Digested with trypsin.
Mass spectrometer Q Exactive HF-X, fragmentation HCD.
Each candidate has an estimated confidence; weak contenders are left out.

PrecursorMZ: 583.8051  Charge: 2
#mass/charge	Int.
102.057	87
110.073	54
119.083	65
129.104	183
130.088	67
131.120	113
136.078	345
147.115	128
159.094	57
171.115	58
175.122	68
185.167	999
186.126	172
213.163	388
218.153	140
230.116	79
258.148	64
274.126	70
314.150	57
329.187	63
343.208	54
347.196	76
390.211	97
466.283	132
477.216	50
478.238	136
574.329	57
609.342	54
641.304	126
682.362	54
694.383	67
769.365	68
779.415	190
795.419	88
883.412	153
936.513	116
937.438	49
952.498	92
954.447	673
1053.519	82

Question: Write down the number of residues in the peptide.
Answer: Its length is 10 residues.

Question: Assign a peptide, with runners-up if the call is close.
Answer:
  LVANQYMEAK [very strong, 99%]

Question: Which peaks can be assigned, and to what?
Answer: 102.057 immonium E; 129.104 y(1)-H2O+; 130.088 y(1)-NH3+; 136.078 immonium Y; 147.115 y(1)+; 171.115 internal VA; 185.167 a(2)+; 213.163 b(2)+; 218.153 y(2)+; 314.150 internal ANQ; 329.187 y(3)-H2O+; 347.196 y(3)+; 477.216 internal ANQY; 478.238 y(4)+; 641.304 y(5)+; 769.365 y(6)+; 883.412 y(7)+; 954.447 y(8)+; 1053.519 y(9)+

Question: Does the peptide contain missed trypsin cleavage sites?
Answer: None were missed.

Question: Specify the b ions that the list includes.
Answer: b2.

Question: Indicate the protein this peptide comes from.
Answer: NADH:ubiquinone reductase (non-electrogenic) (CKN69_03465, A0A2R7ZTK3, Carnobacterium divergens), residues 283 to 292; number of other genes with the same peptide: 2.

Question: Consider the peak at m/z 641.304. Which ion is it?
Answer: Identity of m/z 641.304: y(5)+ - the last 5 residues (YMEAK), charge 1+.